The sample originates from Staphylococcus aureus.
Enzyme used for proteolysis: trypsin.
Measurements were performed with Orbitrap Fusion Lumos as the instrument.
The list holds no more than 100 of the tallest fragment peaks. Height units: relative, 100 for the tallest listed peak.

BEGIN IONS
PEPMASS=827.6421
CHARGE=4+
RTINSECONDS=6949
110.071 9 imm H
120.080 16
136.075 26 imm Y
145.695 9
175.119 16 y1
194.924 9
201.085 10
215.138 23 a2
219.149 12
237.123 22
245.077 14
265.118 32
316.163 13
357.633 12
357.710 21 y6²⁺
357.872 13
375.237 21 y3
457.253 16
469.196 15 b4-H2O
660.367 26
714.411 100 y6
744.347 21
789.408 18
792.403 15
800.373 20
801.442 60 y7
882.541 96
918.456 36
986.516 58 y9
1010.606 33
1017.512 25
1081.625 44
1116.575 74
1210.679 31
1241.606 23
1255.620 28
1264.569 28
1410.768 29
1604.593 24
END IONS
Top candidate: ELDEMGADYIAVHTGYDLQAEGQSPLESLR (confidence 60%)
Neutral mass: 3306.539 Da